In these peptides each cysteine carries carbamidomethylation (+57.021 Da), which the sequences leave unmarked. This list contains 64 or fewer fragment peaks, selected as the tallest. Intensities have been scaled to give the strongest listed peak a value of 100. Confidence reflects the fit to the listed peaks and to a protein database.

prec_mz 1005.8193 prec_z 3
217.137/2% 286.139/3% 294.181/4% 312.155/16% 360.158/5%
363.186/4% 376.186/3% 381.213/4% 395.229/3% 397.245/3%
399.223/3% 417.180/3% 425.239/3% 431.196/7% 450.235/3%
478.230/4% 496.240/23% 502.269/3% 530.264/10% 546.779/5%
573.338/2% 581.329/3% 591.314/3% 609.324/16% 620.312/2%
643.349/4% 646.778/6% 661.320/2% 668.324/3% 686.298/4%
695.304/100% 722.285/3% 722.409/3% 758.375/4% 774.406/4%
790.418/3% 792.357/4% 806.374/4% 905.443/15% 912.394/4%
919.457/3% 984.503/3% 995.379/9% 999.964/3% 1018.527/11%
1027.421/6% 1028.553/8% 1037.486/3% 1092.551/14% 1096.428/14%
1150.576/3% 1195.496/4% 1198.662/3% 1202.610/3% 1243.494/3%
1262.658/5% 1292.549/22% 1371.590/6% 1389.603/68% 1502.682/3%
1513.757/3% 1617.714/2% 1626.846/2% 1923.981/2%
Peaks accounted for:
363.186 y3+
722.285 y6+
995.379 y9+
1096.428 y10+
1195.496 y11+
1292.549 y12+
646.778 y12++
1389.603 y13+
695.304 y13++
1502.682 y14+
1617.714 y15+
360.158 b3+
431.196 b4+
530.264 b5+
643.349 b6+
758.375 b7+
905.443 b8+
1018.527 b9+
1202.610 b11+
1513.757 b14+
1626.846 b15+
1371.590 y13-H2O+
686.298 y13-H2O++
217.137 a2+
502.269 a5+
286.139 int(DAV)
294.181 int(PPV)
312.155 int(PVD)
376.186 int(IDF)
381.213 int(PSPV)
395.229 int(LPSP)
399.223 int(LDAV)
425.239 int(PVDI)
496.240 int(PSPVD)
609.324 int(PSPVDI)
Best match: MLDAVIDFLPSPVDIPPVTGTDEDDSEK - very high
Mods: none
Elemental formula: C132H207N29O49S
Precursor mass error: +1.4 ppm
Share of listed intensity explained: 78%
Bond coverage: 17 of 27
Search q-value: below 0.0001

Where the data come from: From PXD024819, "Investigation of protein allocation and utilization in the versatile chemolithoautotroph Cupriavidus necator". The sample was prepared from Cupriavidus necator H16. Experimental condition: strain: H16 (DSM 428); genome: GCA_000009285.2; material: whole cells; setting: chemostat steady state; medium: minimal medium, ammonium limitation (fructose carbon source); dilution rate: 0.20 per hour. Proteolysis was carried out with trypsin. Fragmentation by HCD; spectra measured on Q Exactive HF.